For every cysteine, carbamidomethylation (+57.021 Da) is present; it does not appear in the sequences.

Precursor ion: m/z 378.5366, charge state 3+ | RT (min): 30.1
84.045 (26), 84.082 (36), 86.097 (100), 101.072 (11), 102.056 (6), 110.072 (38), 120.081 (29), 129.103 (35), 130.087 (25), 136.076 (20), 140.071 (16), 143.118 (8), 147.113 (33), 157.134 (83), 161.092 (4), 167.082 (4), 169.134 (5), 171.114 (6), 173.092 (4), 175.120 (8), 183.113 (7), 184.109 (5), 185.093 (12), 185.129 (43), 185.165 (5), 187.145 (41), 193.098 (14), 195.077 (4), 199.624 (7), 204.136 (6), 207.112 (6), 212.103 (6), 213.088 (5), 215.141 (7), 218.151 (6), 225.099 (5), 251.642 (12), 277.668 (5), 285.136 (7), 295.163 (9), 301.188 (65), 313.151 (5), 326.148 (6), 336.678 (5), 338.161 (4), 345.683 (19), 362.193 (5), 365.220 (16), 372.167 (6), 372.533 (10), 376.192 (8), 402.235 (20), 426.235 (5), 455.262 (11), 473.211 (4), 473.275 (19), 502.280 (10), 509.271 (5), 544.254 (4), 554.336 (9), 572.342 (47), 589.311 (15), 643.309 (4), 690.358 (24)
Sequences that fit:
1) QTTITSHFAK - very strong, 99%
Chemical formula: C50H80N14O16; Calculated monoisotopic mass: 1132.5877 Da; Mass error: +0.3 ppm; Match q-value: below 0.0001; Protein's organism: Homo sapiens; Measured neutral mass: 1132.588 Da; Order not fixed by the main ion series: Q1-I4
Ions assigned: 84.05 is Q-NH3 immonium | 84.08 is K-NH3 immonium | 86.10 is L/I immonium | 101.07 is a1+ | 110.07 is H immonium | 120.08 is F immonium | 129.10 is y1-H2O+ | 130.09 is y1-NH3+ | 147.11 is y1+ | 183.11 is y3++ | 212.10 is b2-H2O+ | 213.09 is b2-NH3+ | 218.15 is y2+ | 251.64 is y4++ | 295.16 is y5++ | 313.15 is b3-H2O+ | 326.15 is internal-TSH | 336.68 is y6-H2O++ | 345.68 is y6++ | 365.22 is y3+ | 372.17 is internal-SHF | 372.53 is p-H2O+++ | 376.19 is b7-H2O++ | 426.24 is b4-H2O+ | 502.28 is y4+ | 589.31 is y5+ | 690.36 is y6+

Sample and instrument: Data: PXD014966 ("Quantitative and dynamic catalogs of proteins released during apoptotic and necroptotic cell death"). The sample originates from Homo sapiens. Conditions of this sample: time: 7 h; method: label-free. Digested with trypsin. The data were collected using HCD fragmentation.